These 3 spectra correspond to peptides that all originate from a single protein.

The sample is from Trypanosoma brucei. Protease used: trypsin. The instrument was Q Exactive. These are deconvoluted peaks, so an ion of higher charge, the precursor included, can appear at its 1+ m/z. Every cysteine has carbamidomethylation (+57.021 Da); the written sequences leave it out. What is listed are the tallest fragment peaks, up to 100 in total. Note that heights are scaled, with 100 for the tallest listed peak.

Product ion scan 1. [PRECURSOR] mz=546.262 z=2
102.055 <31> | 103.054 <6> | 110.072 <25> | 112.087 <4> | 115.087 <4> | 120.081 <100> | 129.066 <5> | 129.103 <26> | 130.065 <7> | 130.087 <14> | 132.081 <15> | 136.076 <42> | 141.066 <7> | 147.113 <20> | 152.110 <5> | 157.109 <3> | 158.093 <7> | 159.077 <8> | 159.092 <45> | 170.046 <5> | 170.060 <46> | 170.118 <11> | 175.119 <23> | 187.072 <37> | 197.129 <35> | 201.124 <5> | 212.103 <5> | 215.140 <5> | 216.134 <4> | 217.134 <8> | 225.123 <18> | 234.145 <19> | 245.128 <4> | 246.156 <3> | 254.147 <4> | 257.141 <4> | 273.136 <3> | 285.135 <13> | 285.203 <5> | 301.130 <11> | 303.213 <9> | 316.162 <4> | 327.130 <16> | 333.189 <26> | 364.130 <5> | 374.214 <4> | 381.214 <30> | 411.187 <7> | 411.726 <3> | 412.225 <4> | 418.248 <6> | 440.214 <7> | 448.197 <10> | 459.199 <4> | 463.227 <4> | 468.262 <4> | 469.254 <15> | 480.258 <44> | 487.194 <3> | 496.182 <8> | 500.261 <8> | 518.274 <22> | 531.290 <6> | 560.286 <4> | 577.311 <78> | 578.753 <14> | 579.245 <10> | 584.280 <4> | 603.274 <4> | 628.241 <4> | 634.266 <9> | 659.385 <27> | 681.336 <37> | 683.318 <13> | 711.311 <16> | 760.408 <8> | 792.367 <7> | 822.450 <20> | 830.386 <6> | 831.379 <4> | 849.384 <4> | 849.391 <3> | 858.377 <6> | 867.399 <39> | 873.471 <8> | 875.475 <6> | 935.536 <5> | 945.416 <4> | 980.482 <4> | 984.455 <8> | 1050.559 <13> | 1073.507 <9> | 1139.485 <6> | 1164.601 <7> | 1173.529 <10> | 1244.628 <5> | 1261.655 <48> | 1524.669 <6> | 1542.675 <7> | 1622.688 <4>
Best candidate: [Gln->pyro-Glu]-QLGEYHFSK (99%)
Labelled peaks: 120.081 imm. F; 136.076 imm. Y; 867.399 y7; 681.336 y5; 197.129 a2; 102.055 imm. E; 381.214 y3; 129.103 y1-H2O; 110.072 imm. H; 518.274 y4; 147.113 y1; 234.145 y2; 225.123 b2; 711.311 b6; 130.087 y1-NH3; 683.318 a6; 448.197 internal-YHF; 500.261 y4-H2O; 411.187 b4; 792.367 y6-H2O; 830.386 a7; 858.377 b7; 254.147 a3; 980.482 y8; 945.416 b8; 216.134 y2-H2O; 487.194 internal-GEYH; 849.391 y7-H2O

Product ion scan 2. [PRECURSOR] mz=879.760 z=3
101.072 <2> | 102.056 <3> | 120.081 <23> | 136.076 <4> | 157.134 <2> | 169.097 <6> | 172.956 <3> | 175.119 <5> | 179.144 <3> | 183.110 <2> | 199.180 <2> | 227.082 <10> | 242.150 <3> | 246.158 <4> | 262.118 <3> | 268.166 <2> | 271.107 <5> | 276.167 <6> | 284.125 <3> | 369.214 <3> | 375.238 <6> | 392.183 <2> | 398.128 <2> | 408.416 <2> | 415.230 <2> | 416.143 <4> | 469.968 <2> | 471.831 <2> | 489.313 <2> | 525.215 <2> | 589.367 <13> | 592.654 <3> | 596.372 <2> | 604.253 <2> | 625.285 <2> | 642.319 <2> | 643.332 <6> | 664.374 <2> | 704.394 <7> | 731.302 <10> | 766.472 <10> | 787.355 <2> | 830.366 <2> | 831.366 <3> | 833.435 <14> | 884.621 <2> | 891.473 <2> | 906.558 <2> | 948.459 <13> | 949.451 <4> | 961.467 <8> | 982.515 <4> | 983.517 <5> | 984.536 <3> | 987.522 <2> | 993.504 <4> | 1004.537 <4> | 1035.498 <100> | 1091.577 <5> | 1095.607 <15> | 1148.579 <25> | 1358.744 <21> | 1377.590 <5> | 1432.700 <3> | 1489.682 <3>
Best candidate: GADGDPAFVEVFNGLISDEDTLVTR (99%)
Labelled peaks: 1035.498 y9; 1148.579 y10; 120.081 imm. F; 833.435 y7; 948.459 y8; 589.367 y5; 731.302 b8; 704.394 y6; 375.238 y3; 276.167 y2; 169.097 internal-PA; 175.119 y1; 416.143 b5; 284.125 internal-DPA; 1489.682 b15; 102.056 imm. E; 262.118 internal-FN; 398.128 b5-H2O; 830.366 b9; 101.072 a2

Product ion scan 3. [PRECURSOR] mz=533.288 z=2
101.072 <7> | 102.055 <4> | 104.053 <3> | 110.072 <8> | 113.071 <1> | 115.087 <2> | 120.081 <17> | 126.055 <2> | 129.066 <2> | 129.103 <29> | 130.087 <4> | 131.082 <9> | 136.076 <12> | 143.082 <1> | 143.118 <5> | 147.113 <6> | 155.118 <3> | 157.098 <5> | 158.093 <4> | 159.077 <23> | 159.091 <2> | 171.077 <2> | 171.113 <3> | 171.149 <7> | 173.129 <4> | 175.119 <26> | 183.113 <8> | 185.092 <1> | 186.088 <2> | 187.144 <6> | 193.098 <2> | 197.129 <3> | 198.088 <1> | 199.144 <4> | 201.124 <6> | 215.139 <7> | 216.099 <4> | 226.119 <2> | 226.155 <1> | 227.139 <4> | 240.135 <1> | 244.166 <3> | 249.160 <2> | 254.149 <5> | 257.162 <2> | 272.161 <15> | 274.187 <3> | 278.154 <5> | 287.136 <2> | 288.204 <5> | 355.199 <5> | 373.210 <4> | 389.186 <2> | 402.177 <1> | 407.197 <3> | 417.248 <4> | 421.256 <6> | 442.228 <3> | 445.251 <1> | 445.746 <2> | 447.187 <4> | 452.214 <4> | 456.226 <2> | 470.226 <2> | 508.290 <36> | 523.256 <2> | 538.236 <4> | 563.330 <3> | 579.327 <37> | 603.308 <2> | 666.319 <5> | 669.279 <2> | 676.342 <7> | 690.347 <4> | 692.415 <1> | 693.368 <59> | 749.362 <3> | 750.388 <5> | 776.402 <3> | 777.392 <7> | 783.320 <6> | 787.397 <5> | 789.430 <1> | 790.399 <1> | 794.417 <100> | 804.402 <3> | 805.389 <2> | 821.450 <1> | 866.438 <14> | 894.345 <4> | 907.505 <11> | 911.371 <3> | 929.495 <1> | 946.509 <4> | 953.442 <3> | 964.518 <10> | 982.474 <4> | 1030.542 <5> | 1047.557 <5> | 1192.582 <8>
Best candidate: TGLTNASFVR (99%)
Labelled peaks: 794.417 y7; 693.368 y6; 579.327 y5; 508.290 y4; 175.119 y1; 159.077 b2; 120.081 imm. F; 272.161 b3; 907.505 y8; 964.518 y9; 131.082 a2; 215.139 internal-LT; 676.342 y6-NH3; 777.392 y7-NH3; 187.144 internal-LT-CO; 421.256 y3; 143.118 internal-GL-CO; 254.149 b3-H2O; 355.199 b4-H2O; 373.210 b4; 158.093 y1-NH3; 946.509 y9-H2O; 216.099 internal-TN; 171.113 internal-GL; 244.166 a3; 197.129 internal-LT-H2O; 776.402 y7-H2O; 274.187 y2; 470.226 b5-NH3; 287.136 internal-TNA; 257.162 y2-NH3; 445.746 y8-NH3++; 186.088 internal-NA; 445.251 y8-H2O++; 198.088 internal-TN-H2O

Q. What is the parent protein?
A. Flagellar attachment zone protein 1 conserved domain-containing protein (1F7.250, Q586D0).